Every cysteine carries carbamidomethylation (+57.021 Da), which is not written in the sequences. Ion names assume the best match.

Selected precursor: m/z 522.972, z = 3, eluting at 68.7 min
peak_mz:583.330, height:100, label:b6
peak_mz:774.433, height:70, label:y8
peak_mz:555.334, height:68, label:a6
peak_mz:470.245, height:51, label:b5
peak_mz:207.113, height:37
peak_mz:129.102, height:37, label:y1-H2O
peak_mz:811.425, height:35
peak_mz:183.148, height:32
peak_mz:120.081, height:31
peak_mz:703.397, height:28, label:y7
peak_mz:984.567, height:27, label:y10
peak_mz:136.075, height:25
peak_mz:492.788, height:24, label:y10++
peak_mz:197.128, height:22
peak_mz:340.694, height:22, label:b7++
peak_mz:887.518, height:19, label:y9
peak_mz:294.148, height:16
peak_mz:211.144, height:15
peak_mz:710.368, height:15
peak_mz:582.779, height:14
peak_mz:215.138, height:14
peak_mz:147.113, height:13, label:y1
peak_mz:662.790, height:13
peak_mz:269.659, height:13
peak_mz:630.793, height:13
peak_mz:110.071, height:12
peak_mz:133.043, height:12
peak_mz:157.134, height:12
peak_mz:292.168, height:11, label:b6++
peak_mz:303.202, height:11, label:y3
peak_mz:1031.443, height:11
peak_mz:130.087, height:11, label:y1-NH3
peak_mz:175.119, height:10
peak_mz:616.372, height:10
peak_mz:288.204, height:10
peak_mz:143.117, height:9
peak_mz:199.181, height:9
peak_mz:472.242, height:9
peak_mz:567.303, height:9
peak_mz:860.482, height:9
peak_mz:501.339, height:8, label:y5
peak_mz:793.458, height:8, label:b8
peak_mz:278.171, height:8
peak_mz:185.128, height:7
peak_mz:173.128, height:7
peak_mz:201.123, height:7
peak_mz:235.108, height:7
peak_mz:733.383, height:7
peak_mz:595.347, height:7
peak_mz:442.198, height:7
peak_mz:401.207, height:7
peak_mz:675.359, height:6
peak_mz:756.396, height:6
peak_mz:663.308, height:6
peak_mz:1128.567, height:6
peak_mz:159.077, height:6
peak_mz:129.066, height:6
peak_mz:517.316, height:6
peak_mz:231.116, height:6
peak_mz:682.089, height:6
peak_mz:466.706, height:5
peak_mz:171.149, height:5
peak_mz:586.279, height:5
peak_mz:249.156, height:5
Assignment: ARGANIPIASDVVVGK
ID confidence: 99%
Not ruled out: -
Calculated mass: 1565.8889 Da
Matched intensity: 48%
Bond coverage: 8 of 15
Protein match: Phosphoglycerate kinase (pgk, A0A9E4N6F8)
Observed mass: 1565.894 Da
Residues the ladder does not order: A1-N5, S10-D11, V14-G15

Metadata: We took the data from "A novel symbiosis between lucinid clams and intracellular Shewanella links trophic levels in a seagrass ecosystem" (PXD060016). Sample conditions: organism: Loripes orbiculatus with symbionts (Candidatus Thiodiazotropha taylori, Shewanella sp.); material: gill tissue; setting: intertidal seagrass sediment. The protein sample was treated with trypsin for digestion. Which instrument and fragmentation? Q Exactive HF and HCD.